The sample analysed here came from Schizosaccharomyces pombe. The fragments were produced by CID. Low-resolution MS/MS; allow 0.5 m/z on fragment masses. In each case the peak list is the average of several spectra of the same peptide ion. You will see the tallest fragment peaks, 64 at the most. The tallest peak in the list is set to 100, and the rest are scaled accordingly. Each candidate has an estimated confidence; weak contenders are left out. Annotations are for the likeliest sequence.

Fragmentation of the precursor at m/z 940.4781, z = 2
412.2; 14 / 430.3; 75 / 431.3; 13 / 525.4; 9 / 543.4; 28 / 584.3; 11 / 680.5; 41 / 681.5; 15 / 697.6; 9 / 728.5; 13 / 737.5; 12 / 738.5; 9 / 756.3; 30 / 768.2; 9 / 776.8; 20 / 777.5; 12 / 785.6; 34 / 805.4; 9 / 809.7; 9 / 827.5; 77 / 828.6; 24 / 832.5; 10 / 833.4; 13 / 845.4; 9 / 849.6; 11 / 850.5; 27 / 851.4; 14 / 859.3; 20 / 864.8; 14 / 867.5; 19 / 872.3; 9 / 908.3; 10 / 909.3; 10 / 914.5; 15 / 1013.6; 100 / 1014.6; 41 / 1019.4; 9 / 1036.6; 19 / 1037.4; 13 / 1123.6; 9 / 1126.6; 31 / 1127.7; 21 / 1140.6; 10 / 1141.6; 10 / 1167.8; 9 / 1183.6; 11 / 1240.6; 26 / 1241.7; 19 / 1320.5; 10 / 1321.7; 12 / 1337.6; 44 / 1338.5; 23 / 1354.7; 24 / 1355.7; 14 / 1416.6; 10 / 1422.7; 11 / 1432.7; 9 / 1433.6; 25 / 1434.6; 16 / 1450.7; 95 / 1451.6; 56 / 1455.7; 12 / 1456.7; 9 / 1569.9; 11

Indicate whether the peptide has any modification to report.
No, there is none to report.

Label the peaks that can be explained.
430.3 y4, 543.4 y5, 680.5 y6, 827.5 y7, 1013.6 y8, 1126.6 y9, 1240.6 y10, 1354.7 y11, 1455.7 y12, 728.5 y12 2+, 1569.9 y13, 785.6 y13 2+, 867.5 b7, 1337.6 b10, 1450.7 b11, 525.4 y5-H2O, 1183.6 b9-NH3, 1432.7 b11-H2O, 1433.6 b11-NH3, 1422.7 a11, 431.3 y4 isotope, 681.5 y6 isotope, 828.6 y7 isotope, 1014.6 y8 isotope, 1127.7 y9 isotope, 1241.7 y10 isotope, 1338.5 b10 isotope, 1355.7 y11 isotope, 1434.6 b11-NH3 isotope, 1451.6 b11 isotope, 1456.7 y12 isotope

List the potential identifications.
YFNTNNLWFHLPSVK
Match probability: 99%

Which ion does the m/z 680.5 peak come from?
At m/z 680.5 the ion is y6, which denotes the last 6 residues (HLPSVK), charge 1+.

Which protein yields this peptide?
Probable UTP--glucose-1-phosphate uridylyltransferase (fyu1, P78811), residues 321 to 335.

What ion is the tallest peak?
You are looking at y8 at m/z 1013.6, which corresponds to the last 8 residues (WFHLPSVK), charge 1+.

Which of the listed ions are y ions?
y4, y5, y6, y7, y8, y9, y10, y11, y12 and y13.